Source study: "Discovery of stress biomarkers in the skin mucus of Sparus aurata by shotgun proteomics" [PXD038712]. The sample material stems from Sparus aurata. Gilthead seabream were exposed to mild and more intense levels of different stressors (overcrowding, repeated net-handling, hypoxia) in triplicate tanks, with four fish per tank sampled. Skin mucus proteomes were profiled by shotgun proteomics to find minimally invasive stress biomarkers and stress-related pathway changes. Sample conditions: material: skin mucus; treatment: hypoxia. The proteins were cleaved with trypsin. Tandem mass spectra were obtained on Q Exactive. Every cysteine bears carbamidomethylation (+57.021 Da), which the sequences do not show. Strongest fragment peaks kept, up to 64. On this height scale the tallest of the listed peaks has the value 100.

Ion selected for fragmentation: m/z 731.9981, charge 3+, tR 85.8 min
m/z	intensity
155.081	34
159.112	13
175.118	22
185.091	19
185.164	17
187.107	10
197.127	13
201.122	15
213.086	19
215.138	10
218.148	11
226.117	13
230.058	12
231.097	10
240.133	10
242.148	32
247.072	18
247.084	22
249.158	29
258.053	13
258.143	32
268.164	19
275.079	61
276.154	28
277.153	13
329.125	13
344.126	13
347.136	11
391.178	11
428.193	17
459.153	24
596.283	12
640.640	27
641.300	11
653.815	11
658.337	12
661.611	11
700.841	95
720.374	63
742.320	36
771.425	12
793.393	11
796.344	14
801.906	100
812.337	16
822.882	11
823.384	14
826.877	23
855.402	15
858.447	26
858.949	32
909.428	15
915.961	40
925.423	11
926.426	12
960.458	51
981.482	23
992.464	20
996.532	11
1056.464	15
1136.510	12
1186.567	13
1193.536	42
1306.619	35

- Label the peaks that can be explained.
  276.154 -> y2 +EK | 391.178 -> y3 +D | 742.320 -> y6 +STY | 855.402 -> y7 +I | 992.464 -> y8 +H | 1136.510 -> y10 +GS | 1193.536 -> y11 +G | 1306.619 -> y12 +L | 653.815 -> y12++ | 826.877 -> y15++ +CSV | 960.458 -> y18++ +PGI | 640.640 -> y18+++ | 275.079 -> b2 +NC | 258.143 -> y2-H2O | 258.053 -> b2-NH3 | 247.084 -> a2 | 268.164 -> PGI internal | 329.125 -> CSV-H2O internal | 347.136 -> CSV internal | 428.193 -> CPGI internal

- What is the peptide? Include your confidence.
  NCPGICSVLGGSHISTYDEK
Est. probability: 99%